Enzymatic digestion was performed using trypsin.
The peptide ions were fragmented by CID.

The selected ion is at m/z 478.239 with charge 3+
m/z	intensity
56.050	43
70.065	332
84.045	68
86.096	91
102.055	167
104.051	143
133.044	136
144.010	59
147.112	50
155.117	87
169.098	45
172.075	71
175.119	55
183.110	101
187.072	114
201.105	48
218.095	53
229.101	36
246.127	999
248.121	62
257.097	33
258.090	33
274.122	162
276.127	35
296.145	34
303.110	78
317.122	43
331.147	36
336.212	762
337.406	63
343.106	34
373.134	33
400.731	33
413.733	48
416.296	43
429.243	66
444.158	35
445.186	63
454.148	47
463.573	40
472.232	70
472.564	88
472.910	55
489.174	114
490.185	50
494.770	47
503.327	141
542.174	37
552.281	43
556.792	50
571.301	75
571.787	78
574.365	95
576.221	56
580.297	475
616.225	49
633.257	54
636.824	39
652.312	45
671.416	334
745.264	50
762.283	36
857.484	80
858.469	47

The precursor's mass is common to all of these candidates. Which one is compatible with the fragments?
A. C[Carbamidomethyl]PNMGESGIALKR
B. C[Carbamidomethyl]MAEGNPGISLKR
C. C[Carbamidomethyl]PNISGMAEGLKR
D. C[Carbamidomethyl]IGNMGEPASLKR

The answer is D.

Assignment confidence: 0.99
Assignments:
  70.065 P immonium
  84.045 E-H2O immonium
  86.096 L/I immonium
  102.055 E immonium
  104.051 M immonium
  133.044 a1
  169.098 internal PA
  175.119 y1
  187.072 internal GE
  246.127 a2
  274.122 b2
  303.110 internal GNM
  331.147 b3
  336.212 y6²⁺
  400.731 y7²⁺
  416.296 y3
  429.243 y8²⁺
  445.186 b4
  472.232 precursor-H2O³⁺
  472.564 precursor-NH3³⁺
  494.770 y9²⁺
  503.327 y4
  571.301 y11-H2O²⁺
  571.787 y11-NH3²⁺
  574.365 y5
  576.221 b5
  580.297 y11²⁺
  616.225 b6-NH3
  633.257 b6
  671.416 y6
  745.264 b7-NH3
  762.283 b7
  857.484 y8